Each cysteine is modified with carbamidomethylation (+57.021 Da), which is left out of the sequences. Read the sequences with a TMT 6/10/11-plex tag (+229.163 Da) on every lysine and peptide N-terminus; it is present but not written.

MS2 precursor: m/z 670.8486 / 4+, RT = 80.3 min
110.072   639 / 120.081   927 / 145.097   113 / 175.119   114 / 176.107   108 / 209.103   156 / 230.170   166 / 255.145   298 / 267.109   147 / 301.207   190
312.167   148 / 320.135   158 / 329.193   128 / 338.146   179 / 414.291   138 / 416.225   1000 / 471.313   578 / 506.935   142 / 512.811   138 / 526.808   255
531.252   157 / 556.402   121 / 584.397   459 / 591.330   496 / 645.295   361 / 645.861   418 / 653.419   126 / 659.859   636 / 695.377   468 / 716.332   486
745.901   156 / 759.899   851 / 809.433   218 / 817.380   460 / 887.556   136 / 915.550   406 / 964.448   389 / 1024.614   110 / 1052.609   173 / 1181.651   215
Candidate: ALGISPFHEHAEVVFTANDSGPR
Posterior probability: 0.99
Modified residues: only the fixed ones
Calculated monoisotopic mass: 2679.3608 Da
Precursor mass error: +1.7 ppm
Backbone bonds with an ion: 19 of 22
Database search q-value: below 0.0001
Source protein: Transthyretin (TTR, P02766)
Location: 101-123
Organism: Homo sapiens
Stretches of unproven order: S5-F7, G21-P22
Peak labels: 110.07 [imm H], 120.08 [imm F], 175.12 [y1], 209.10 [int HA], 230.17 [tag ion], 255.15 [y2-NH3], 267.11 [int HE], 301.21 [b1], 312.17 [y3-NH3], 320.14 [int EHA-H2O], 329.19 [y3], 338.15 [int EHA], 414.29 [b2], 416.23 [y4], 471.31 [b3], 506.94 [b12+++], 526.81 [b8++], 531.25 [y5], 556.40 [a4], 584.40 [b4], 591.33 [b9++], 645.30 [y6], 653.42 [b5-H2O], 659.86 [b10++], 695.38 [b11++], 716.33 [y7], 759.90 [b12++], 809.43 [b13++], 817.38 [y8], 887.56 [a7], 915.55 [b7], 964.45 [y9], 1024.61 [a8], 1052.61 [b8], 1181.65 [b9]

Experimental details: Organism of origin: Homo sapiens. Sample details: run type: fraction series; material: cells; fraction: 7. Digestion: trypsin. Fragment spectra were generated by HCD and measured on Q Exactive HF.